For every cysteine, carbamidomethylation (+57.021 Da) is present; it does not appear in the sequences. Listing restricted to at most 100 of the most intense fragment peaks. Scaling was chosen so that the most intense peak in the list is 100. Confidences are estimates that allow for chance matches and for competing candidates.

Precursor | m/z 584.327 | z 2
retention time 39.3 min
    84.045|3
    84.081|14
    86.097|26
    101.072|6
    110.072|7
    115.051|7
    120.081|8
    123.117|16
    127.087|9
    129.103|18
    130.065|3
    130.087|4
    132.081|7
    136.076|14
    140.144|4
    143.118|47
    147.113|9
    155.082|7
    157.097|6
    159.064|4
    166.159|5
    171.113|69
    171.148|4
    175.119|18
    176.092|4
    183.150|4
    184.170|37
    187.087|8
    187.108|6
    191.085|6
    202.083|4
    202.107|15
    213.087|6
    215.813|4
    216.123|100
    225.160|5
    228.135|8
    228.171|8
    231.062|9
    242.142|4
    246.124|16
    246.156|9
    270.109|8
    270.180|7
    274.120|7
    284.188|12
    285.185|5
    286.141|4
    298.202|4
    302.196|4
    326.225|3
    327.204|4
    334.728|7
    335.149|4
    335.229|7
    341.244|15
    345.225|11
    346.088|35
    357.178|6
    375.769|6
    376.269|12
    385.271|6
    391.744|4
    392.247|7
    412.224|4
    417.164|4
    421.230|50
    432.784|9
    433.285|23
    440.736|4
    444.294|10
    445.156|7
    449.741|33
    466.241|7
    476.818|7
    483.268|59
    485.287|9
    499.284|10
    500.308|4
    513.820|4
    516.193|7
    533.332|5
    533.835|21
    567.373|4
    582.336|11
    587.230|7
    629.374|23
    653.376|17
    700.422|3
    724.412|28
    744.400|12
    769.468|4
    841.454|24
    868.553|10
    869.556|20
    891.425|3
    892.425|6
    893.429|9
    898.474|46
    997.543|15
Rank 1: AVVGPDGQVVAR
How sure: 99%
Elemental formula: C50H86N16O16; Theoretical neutral mass: 1166.6408 Da; Backbone bonds with an ion: 9 of 11
What each peak is:
y1 175.119
y2 246.156
y3 345.225
y4 444.294
y6 629.374
y7 744.400
y8 841.454
y8++ 421.230
y9 898.474
y9++ 449.741
y10 997.543
b2 171.113
b3 270.180
b4 327.204
y8-H2O++ 412.224
y9-H2O++ 440.736
a2 143.118
int GPD 270.109
Q-NH3 immonium 84.045
Q immonium 101.072

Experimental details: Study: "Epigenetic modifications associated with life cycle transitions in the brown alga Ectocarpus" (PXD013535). Source species: Ectocarpus siliculosus. Sample conditions: strain: Ec32; material: histones from isolated nuclei; extract: acid-extracted histones, SDS-PAGE gel band, protease digest. Cleavage enzyme: trypsin. Mass spectrometer: Q Exactive HF-X. Fragmentation method: HCD.